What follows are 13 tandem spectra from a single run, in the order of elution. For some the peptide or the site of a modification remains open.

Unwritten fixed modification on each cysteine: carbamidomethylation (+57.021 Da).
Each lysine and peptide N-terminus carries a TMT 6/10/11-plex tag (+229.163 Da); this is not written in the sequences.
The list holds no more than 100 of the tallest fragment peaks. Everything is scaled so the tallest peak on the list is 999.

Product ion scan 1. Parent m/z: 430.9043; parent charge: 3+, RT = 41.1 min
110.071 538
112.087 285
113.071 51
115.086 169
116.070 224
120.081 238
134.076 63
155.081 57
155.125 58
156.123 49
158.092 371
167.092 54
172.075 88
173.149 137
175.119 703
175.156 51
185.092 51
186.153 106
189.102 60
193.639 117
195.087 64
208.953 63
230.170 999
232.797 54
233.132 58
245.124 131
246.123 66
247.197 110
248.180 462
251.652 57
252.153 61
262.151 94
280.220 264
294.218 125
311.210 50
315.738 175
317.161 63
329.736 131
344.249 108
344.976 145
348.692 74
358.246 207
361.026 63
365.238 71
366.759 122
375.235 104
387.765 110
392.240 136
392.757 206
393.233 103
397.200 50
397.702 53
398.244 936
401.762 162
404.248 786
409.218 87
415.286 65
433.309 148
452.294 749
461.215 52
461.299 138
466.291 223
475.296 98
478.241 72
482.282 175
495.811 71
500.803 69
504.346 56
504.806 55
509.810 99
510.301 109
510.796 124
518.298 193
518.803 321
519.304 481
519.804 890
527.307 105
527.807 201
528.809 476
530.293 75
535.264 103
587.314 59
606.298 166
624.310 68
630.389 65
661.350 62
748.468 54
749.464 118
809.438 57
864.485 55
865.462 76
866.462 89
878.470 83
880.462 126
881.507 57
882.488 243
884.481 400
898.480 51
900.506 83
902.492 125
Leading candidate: KAGS[Phospho]FSR 99%
Assigned peaks:
* 175.119 = y1
* 262.151 = y2
* 409.218 = y3
* 294.218 = b1++
* 329.736 = b2++
* 358.246 = b3++
* 882.488 = b4
* 158.092 = y1-NH3
* 245.124 = y2-NH3
* 478.241 = y4-H3PO4
* 535.264 = y5-H3PO4
* 606.298 = y6-H3PO4
* 865.462 = b4-NH3
* 392.757 = b4-H3PO4++
* 466.291 = b5-H3PO4++
* 509.810 = b6-H3PO4++
* 398.244 = precursor-H3PO4+++
* 112.087 = Imm-R-NH3
* 120.081 = Imm-F
* 230.170 = whole tag

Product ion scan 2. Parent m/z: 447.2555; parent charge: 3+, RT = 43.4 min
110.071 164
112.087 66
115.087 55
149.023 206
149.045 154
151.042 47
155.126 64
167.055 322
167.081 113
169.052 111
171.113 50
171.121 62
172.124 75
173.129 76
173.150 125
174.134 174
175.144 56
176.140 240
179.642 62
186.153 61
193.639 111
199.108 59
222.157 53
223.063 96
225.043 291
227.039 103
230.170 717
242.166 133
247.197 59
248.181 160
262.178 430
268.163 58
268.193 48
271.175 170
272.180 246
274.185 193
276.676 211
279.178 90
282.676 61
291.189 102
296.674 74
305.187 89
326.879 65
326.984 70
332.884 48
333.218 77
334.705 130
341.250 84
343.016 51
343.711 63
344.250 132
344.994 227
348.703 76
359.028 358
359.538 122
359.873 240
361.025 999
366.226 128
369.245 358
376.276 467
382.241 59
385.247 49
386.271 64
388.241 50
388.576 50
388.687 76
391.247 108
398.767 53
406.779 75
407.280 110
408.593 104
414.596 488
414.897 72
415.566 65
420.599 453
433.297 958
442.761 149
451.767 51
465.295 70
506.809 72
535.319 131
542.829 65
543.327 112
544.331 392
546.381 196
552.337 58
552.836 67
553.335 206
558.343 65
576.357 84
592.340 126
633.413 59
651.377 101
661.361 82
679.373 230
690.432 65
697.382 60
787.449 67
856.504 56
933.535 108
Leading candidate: RPS[Phospho]GSLGK 99%
Assigned peaks:
* 376.276 = y1
* 433.297 = y2
* 546.381 = y3
* 633.413 = y4
* 690.432 = y5
* 386.271 = b1
* 193.639 = b1++
* 242.166 = b2++
* 856.504 = y7-H3PO4
* 276.676 = b3-H3PO4++
* 305.187 = b4-H3PO4++
* 348.703 = b5-H3PO4++
* 388.687 = b5-H2O++
* 414.596 = precursor-H3PO4+++
* 112.087 = Imm-R-NH3
* 230.170 = whole tag

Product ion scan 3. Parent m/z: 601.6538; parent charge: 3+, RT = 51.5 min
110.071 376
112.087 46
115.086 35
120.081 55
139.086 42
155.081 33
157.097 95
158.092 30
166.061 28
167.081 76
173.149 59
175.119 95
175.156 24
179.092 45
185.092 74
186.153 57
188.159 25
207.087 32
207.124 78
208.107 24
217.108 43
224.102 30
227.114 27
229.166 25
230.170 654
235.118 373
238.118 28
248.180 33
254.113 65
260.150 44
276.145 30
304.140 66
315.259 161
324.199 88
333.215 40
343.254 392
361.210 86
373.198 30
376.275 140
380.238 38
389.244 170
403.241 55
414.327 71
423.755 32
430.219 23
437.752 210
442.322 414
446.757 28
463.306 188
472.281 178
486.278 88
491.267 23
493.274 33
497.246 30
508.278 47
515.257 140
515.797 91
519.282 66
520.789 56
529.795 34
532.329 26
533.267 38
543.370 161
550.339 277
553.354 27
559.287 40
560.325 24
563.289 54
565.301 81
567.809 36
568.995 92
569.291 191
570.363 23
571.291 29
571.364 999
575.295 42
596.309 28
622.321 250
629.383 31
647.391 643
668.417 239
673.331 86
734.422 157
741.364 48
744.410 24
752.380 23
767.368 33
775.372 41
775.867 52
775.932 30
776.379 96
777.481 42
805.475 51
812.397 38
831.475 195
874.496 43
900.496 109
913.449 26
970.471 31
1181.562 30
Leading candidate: LVEPHS[Phospho]PSPSSK 99%
Assigned peaks:
* 376.275 = y1
* 463.306 = y2
* 550.339 = y3
* 647.391 = y4
* 324.199 = y4++
* 734.422 = y5
* 831.475 = y6
* 343.254 = b1
* 442.322 = b2
* 571.364 = b3
* 668.417 = b4
* 805.475 = b5
* 403.241 = b5++
* 532.329 = y3-H2O
* 629.383 = y4-H2O
* 900.496 = y7-H3PO4
* 519.282 = y8-H3PO4++
* 567.809 = y9-H3PO4++
* 553.354 = b3-H2O
* 874.496 = b6-H3PO4
* 437.752 = b6-H3PO4++
* 486.278 = b7-H3PO4++
* 529.795 = b8-H3PO4++
* 315.259 = a1
* 414.327 = a2
* 543.370 = a3
* 777.481 = a5
* 568.995 = precursor-H3PO4+++
* 157.097 = internal PS-CO
* 167.081 = internal PS-H2O
* 185.092 = internal PS
* 207.124 = internal PH-CO
* 235.118 = internal PH
* 110.071 = Imm-H
* 230.170 = whole tag

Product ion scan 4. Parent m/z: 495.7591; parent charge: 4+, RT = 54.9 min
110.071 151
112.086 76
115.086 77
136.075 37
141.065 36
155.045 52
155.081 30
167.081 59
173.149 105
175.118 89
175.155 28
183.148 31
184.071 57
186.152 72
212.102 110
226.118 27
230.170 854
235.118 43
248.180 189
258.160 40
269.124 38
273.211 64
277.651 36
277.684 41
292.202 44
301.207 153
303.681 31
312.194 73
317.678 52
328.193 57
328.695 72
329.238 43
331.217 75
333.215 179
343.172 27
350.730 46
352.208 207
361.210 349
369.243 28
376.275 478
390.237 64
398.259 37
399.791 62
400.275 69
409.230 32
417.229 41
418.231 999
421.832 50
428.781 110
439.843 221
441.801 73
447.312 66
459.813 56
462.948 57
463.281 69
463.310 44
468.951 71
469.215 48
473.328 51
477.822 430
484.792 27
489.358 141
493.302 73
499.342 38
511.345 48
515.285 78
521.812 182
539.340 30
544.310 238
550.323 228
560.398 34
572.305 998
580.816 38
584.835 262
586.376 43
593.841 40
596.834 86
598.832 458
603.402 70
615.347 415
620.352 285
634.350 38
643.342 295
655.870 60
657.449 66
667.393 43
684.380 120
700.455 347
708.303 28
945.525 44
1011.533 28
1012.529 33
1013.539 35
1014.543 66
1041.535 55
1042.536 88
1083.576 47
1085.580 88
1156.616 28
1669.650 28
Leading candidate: MGPGAAS[Phospho]GGERPNLK 99%
Assigned peaks:
* 376.275 = y1
* 489.358 = y2
* 603.402 = y3
* 700.455 = y4
* 350.730 = y4++
* 428.781 = y5++
* 493.302 = y6++
* 521.812 = y7++
* 550.323 = y8++
* 361.210 = b1
* 418.231 = b2
* 515.285 = b3
* 572.305 = b4
* 643.342 = b5
* 586.376 = y3-NH3
* 484.792 = y6-NH3++
* 584.835 = y9-H3PO4++
* 620.352 = y10-H3PO4++
* 655.870 = y11-H3PO4++
* 684.380 = y12-H3PO4++
* 333.215 = a1
* 390.237 = a2
* 544.310 = a4
* 615.347 = a5
* 155.081 = internal GP
* 212.102 = internal PN
* 226.118 = internal PGA
* 343.172 = internal GER
* 112.086 = Imm-R-NH3
* 230.170 = whole tag

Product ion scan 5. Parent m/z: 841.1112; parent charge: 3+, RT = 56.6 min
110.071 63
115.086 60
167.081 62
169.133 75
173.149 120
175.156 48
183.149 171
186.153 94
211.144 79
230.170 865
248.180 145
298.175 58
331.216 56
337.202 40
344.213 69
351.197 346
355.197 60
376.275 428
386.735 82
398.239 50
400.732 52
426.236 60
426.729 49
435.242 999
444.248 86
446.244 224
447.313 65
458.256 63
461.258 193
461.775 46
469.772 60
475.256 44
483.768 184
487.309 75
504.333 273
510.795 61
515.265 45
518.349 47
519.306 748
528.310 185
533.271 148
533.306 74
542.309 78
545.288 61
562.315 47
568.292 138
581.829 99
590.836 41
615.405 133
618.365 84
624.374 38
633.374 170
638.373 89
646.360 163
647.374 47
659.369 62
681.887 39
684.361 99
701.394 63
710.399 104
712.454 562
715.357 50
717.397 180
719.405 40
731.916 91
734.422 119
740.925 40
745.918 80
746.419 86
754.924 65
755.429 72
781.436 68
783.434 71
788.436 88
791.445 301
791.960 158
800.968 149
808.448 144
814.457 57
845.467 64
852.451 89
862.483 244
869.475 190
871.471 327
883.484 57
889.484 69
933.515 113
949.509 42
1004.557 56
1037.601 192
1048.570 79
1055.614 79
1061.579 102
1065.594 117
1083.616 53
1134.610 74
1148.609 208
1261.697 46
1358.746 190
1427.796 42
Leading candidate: NNSRVS[Phospho]PVPLSGAAAGTEQK 99%
Assigned peaks:
* 376.275 = y1
* 504.333 = y2
* 633.374 = y3
* 734.422 = y4
* 791.445 = y5
* 862.483 = y6
* 933.515 = y7
* 1004.557 = y8
* 1061.579 = y9
* 1148.609 = y10
* 1261.697 = y11
* 1358.746 = y12
* 344.213 = b1
* 458.256 = b2
* 545.288 = b3
* 701.394 = b4
* 351.197 = b4++
* 400.732 = b5++
* 487.309 = y2-NH3
* 717.397 = y4-NH3
* 684.361 = b4-NH3
* 783.434 = b5-NH3
* 869.475 = b6-H3PO4
* 435.242 = b6-H3PO4++
* 483.768 = b7-H3PO4++
* 1065.594 = b8-H3PO4
* 533.306 = b8-H3PO4++
* 581.829 = b9-H3PO4++
* 638.373 = b10-H3PO4++
* 681.887 = b11-H3PO4++
* 710.399 = b12-H3PO4++
* 745.918 = b13-H3PO4++
* 781.436 = b14-H3PO4++
* 808.448 = precursor-H3PO4+++
* 183.149 = internal PL-CO
* 211.144 = internal PL
* 298.175 = internal PLS
* 355.197 = internal PLSG
* 426.236 = internal PLSGA
* 230.170 = whole tag
* 746.419 = b13-H3PO4++ M+1

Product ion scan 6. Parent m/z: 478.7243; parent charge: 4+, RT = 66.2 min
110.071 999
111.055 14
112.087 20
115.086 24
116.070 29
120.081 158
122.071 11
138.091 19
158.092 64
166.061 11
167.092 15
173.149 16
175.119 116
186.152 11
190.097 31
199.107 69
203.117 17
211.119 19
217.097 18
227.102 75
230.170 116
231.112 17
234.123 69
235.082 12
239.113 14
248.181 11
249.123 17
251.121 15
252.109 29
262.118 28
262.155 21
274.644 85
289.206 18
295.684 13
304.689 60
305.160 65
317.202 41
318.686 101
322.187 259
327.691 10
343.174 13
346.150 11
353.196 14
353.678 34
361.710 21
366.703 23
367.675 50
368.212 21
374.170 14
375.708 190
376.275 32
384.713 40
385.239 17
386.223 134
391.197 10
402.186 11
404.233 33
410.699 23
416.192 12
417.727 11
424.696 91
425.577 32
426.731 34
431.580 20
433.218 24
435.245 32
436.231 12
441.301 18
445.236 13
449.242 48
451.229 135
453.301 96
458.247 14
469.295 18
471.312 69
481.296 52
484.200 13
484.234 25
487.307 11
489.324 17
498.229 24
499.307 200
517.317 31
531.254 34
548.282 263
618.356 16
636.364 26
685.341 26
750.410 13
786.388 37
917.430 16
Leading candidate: SS[Phospho]IHNFMTHPEFR 90%; S[Phospho]SIHNFMTHPEFR 5%
Positional isomers that this scan does not fully resolve.
Assigned peaks, assuming the first:
* 175.119 = y1
* 322.187 = y2
* 451.229 = y3
* 548.282 = y4
* 274.644 = y4++
* 685.341 = y5
* 343.174 = y5++
* 786.388 = y6
* 917.430 = y7
* 317.202 = b1
* 484.200 = b2
* 367.675 = b4++
* 424.696 = b5++
* 498.229 = b6++
* 158.092 = y1-NH3
* 305.160 = y2-NH3
* 433.218 = y3-H2O
* 531.254 = y4-NH3
* 386.223 = b2-H3PO4
* 499.307 = b3-H3PO4
* 636.364 = b4-H3PO4
* 318.686 = b4-H3PO4++
* 750.410 = b5-H3PO4
* 375.708 = b5-H3PO4++
* 449.242 = b6-H3PO4++
* 289.206 = a1
* 199.107 = internal PE-CO
* 211.119 = internal TH-CO
* 227.102 = internal PE
* 234.123 = internal NF-CO
* 239.113 = internal TH
* 252.109 = internal HN
* 262.118 = internal NF
* 374.170 = internal PEF
* 110.071 = Imm-H
* 112.087 = Imm-R-NH3
* 120.081 = Imm-F
* 230.170 = whole tag

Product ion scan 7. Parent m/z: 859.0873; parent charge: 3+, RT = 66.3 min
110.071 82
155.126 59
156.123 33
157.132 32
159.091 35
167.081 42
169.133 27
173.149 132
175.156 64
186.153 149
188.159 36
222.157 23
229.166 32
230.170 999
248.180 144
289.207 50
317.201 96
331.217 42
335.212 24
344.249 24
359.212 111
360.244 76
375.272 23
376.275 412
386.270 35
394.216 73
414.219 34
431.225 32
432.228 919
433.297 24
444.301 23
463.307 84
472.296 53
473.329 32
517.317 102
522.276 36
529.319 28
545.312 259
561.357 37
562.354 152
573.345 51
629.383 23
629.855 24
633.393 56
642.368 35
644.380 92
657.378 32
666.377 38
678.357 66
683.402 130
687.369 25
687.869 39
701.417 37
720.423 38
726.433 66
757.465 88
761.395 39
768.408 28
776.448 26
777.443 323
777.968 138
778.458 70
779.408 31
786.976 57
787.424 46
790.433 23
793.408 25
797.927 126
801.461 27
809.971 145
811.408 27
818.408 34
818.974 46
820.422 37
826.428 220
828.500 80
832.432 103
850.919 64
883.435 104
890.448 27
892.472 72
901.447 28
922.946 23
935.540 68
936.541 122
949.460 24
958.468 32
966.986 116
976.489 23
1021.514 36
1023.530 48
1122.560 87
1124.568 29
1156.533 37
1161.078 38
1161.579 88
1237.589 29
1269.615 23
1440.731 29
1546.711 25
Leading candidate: SDLPGS[Phospho]DKDTEDGSAWK 98%
Assigned peaks:
* 376.275 = y1
* 562.354 = y2
* 633.393 = y3
* 720.423 = y4
* 777.443 = y5
* 892.472 = y6
* 1021.514 = y7
* 1122.560 = y8
* 1237.589 = y9
* 797.927 = y10++
* 317.201 = b1
* 432.228 = b2
* 545.312 = b3
* 642.368 = b4
* 966.986 = y14-H3PO4++
* 1023.530 = y15-H3PO4++
* 414.219 = b2-H2O
* 768.408 = b6-H3PO4
* 883.435 = b7-H3PO4
* 678.357 = b9-H3PO4++
* 793.408 = b11-H3PO4++
* 850.919 = b12-H3PO4++
* 922.946 = b14-H3PO4++
* 958.468 = b15-H3PO4++
* 289.207 = a1
* 517.317 = a3
* 826.428 = precursor-H3PO4+++
* 159.091 = Imm-W
* 230.170 = whole tag

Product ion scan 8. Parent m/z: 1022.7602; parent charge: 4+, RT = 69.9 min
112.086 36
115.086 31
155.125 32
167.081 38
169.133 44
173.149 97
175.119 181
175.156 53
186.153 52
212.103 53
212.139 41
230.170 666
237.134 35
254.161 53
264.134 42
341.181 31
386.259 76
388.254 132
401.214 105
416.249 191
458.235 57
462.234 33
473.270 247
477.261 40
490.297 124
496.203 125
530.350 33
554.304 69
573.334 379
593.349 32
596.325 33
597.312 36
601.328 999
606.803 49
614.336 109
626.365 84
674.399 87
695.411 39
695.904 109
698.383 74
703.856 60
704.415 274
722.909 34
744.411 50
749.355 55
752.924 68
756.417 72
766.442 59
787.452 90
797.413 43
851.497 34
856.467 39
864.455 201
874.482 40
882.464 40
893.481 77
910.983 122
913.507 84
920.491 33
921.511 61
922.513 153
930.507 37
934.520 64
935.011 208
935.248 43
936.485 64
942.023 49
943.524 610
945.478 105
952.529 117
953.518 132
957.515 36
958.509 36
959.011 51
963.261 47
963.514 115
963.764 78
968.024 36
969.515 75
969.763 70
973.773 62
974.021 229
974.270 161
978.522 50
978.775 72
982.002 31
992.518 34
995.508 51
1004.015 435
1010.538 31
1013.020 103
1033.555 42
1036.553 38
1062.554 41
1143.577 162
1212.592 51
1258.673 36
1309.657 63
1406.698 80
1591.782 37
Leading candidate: WGQPPSPT[Phospho]PVPRPPDADPNTPS[Phospho]PKPLEGRPER 85%; WGQPPS[Phospho]PTPVPRPPDADPNTPS[Phospho]PKPLEGRPER 10%
Positional isomers that this scan does not fully resolve.
Assigned peaks, assuming the first:
* 175.119 = y1
* 401.214 = y3
* 614.336 = y5
* 856.467 = y7
* 953.518 = y8
* 477.261 = y8++
* 704.415 = y10++
* 992.518 = y15++
* 416.249 = b1
* 473.270 = b2
* 601.328 = b3
* 698.383 = b4
* 882.464 = b6
* 596.325 = y5-H2O
* 597.312 = y5-NH3
* 936.485 = y8-NH3
* 695.411 = y10-H2O++
* 695.904 = y10-NH3++
* 787.452 = y12-H3PO4++
* 943.524 = y15-H3PO4++
* 1036.553 = y17-H3PO4++
* 1309.657 = y21-NH3++
* 864.455 = b6-H2O
* 1062.554 = b8-H3PO4
* 1258.673 = b10-H3PO4
* 756.417 = b12-H3PO4++
* 910.983 = b15-H3PO4++
* 1004.015 = b17-H3PO4++
* 388.254 = a1
* 573.334 = a3
* 212.103 = internal PN
* 254.161 = internal PR
* 496.203 = internal PPDAD
* 112.086 = Imm-R-NH3
* 230.170 = whole tag

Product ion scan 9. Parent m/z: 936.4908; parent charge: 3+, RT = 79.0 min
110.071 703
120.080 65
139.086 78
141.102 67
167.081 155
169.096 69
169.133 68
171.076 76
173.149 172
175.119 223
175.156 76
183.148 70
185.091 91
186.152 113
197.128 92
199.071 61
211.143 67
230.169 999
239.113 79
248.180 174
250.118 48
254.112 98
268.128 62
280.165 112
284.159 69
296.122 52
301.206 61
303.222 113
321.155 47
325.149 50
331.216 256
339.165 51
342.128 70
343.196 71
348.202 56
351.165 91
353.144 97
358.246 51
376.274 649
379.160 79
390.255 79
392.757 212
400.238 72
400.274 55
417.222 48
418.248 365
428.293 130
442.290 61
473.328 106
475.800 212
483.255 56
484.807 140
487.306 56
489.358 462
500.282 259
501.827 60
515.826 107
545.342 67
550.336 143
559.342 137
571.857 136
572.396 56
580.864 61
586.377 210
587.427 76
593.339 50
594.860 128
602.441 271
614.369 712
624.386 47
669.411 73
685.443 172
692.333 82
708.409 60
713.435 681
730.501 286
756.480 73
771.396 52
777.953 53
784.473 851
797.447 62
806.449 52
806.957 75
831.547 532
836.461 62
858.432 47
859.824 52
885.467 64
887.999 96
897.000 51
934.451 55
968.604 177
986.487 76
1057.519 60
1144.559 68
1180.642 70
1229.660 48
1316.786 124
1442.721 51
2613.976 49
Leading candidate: TSPVVAPTSEPS[Phospho]S[Phospho]PLHTQLLK 35%; TSPVVAPTS[Phospho]EPSS[Phospho]PLHTQLLK 30%; TSPVVAPT[Phospho]SEPSS[Phospho]PLHTQLLK 20%; something unlisted 15%
Positional isomers that this scan does not fully resolve.
Assigned peaks, assuming the first:
* 376.274 = y1
* 489.358 = y2
* 602.441 = y3
* 730.501 = y4
* 831.547 = y5
* 968.604 = y6
* 484.807 = y6++
* 331.216 = b1
* 418.248 = b2
* 614.369 = b4
* 713.435 = b5
* 784.473 = b6
* 475.800 = y6-H2O++
* 580.864 = y8-H2O++
* 624.386 = y9-H3PO4++
* 400.238 = b2-H2O
* 1180.642 = b10-H2O
* 303.222 = a1
* 390.255 = a2
* 487.306 = a3
* 586.377 = a4
* 685.443 = a5
* 756.480 = a6
* 141.102 = internal AP-CO
* 167.081 = internal SP-H2O
* 169.096 = internal AP
* 169.133 = internal PV-CO
* 183.148 = internal PL-CO
* 185.091 = internal SP
* 197.128 = internal PV
* 211.143 = internal PL
* 239.113 = internal HT
* 284.159 = internal SPV
* 343.196 = internal TQL
* 348.202 = internal PLH
* 110.071 = Imm-H
* 230.169 = whole tag

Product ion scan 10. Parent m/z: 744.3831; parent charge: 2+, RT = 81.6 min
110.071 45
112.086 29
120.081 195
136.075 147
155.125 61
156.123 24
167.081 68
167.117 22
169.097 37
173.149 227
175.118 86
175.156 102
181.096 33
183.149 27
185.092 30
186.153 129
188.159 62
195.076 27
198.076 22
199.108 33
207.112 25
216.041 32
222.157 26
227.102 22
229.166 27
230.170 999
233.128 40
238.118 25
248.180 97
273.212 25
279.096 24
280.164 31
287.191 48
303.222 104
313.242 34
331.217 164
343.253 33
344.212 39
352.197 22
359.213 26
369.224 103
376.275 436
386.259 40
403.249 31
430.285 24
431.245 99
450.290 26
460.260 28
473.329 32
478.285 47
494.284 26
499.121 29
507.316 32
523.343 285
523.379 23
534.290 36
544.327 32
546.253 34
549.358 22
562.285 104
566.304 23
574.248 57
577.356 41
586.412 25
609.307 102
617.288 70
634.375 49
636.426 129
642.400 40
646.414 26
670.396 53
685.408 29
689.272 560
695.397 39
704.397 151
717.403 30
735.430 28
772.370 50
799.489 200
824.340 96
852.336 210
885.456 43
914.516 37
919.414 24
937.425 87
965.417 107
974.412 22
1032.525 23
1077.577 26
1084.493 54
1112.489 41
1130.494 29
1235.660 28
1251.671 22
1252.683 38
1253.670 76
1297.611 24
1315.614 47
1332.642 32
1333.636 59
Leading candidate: TY[Phospho]DYLFK 99%
Assigned peaks:
* 376.275 = y1
* 523.343 = y2
* 636.426 = y3
* 799.489 = y4
* 914.516 = y5
* 331.217 = b1
* 574.248 = b2
* 689.272 = b3
* 852.336 = b4
* 965.417 = b5
* 1112.489 = b6
* 303.222 = a1
* 546.253 = a2
* 824.340 = a4
* 937.425 = a5
* 1084.493 = a6
* 695.397 = precursor-H3PO4++
* 120.081 = Imm-F
* 136.075 = Imm-Y
* 216.041 = Imm-Y(ph)
* 230.170 = whole tag

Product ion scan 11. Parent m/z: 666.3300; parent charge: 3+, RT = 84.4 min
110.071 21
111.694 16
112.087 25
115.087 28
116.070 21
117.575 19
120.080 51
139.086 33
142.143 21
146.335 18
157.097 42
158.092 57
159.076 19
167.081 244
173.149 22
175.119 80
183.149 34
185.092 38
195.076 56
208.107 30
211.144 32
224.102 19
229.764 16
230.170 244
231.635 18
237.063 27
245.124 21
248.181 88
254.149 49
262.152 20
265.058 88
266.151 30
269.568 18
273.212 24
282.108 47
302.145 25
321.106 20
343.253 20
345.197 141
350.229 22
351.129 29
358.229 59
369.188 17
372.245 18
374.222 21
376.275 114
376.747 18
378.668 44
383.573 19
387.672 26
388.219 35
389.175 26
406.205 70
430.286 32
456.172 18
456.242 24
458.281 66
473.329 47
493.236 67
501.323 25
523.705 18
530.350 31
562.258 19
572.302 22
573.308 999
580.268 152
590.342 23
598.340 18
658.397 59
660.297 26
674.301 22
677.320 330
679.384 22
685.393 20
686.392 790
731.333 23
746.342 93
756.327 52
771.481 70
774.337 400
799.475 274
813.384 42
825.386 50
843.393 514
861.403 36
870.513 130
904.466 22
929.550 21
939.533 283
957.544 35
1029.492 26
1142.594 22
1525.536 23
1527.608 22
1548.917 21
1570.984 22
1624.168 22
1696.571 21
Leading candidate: DLDLLASVPS[Phospho]PSSSGSR 99%
Assigned peaks:
* 175.119 = y1
* 262.152 = y2
* 406.205 = y4
* 493.236 = y5
* 580.268 = y6
* 677.320 = y7
* 345.197 = b1
* 458.281 = b2
* 573.308 = b3
* 686.392 = b4
* 799.475 = b5
* 870.513 = b6
* 957.544 = b7
* 158.092 = y1-NH3
* 245.124 = y2-NH3
* 302.145 = y3-NH3
* 389.175 = y4-NH3
* 562.258 = y6-H2O
* 660.297 = y7-NH3
* 746.342 = y8-H3PO4
* 843.393 = y9-H3PO4
* 1029.492 = y11-H3PO4
* 939.533 = b7-H2O
* 430.286 = a2
* 658.397 = a4
* 771.481 = a5
* 929.550 = a7
* 157.097 = internal PS-CO
* 159.076 = internal AS
* 167.081 = internal PS-H2O
* 185.092 = internal PS
* 237.063 = internal PS[Phospho]-CO
* 265.058 = internal PS[Phospho]
* 112.087 = Imm-R-NH3
* 230.170 = whole tag

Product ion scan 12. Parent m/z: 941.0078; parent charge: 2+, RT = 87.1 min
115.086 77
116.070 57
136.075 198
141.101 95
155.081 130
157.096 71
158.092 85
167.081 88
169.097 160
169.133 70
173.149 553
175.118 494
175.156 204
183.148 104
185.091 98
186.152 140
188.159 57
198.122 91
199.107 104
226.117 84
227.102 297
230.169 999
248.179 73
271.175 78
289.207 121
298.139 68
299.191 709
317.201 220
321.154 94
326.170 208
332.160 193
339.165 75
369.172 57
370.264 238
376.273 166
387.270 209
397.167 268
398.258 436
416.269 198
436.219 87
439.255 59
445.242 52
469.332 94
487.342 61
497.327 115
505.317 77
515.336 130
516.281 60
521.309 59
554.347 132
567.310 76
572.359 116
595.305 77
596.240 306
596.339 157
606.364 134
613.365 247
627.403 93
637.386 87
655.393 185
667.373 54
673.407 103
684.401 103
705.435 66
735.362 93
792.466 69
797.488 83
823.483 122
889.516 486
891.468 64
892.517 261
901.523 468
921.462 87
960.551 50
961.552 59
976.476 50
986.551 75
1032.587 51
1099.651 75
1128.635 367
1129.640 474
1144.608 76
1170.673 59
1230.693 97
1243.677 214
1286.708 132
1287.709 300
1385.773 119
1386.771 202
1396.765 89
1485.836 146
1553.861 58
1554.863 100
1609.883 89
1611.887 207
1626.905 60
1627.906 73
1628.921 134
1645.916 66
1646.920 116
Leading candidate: S[Phospho]VVGTPAYLAPEVLR 99%
Assigned peaks:
* 175.118 = y1
* 387.270 = y3
* 613.365 = y5
* 684.401 = y6
* 797.488 = y7
* 960.551 = y8
* 1128.635 = y10
* 1286.708 = y12
* 1385.773 = y13
* 397.167 = b1
* 595.305 = b3
* 921.462 = b7
* 158.092 = y1-NH3
* 271.175 = y2-NH3
* 596.339 = y5-NH3
* 667.373 = y6-NH3
* 398.258 = b2-H3PO4
* 497.327 = b3-H3PO4
* 554.347 = b4-H3PO4
* 655.393 = b5-H3PO4
* 735.362 = b5-H2O
* 823.483 = b7-H3PO4
* 986.551 = b8-H3PO4
* 1170.673 = b10-H3PO4
* 1396.765 = b12-H3PO4
* 369.172 = a1
* 567.310 = a3
* 298.139 = internal APE
* 326.170 = internal PEV
* 332.160 = internal PAY
* 439.255 = internal PEVL
* 445.242 = internal PAYL
* 516.281 = internal PAYLA
* 136.075 = Imm-Y
* 230.169 = whole tag
* 961.552 = y8 M+1
* 1129.640 = y10 M+1
* 1386.771 = y13 M+1

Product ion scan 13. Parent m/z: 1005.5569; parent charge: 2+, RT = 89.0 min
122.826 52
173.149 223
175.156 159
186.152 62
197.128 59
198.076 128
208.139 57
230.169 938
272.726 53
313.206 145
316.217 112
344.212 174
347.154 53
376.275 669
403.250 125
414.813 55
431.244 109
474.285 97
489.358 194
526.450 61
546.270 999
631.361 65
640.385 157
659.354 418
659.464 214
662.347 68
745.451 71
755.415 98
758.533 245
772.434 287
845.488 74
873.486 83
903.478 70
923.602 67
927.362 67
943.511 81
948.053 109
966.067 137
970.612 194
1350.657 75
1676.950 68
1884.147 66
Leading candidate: NSDLLTS[Phospho]PDVGLLK 90%
Assigned peaks:
* 376.275 = y1
* 489.358 = y2
* 659.464 = y4
* 758.533 = y5
* 970.612 = y7
* 344.212 = b1
* 431.244 = b2
* 546.270 = b3
* 659.354 = b4
* 772.434 = b5
* 873.486 = b6
* 755.415 = b5-NH3
* 316.217 = a1
* 403.250 = a2
* 631.361 = a4
* 845.488 = a6
* 230.169 = whole tag

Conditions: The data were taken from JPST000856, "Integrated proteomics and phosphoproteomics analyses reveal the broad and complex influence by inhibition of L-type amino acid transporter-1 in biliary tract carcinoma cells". The sample under study is from Homo sapiens. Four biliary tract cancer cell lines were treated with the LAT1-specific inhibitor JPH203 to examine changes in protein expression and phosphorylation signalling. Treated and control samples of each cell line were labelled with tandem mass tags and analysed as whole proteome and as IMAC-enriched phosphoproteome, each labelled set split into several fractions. Sample details: strain: HuCCT1; material: biliary tract cancer cells; extract: IMAC phosphopeptide enrichment. The digestion used trypsin. The mass spectrometer used for acquisition was Q Exactive.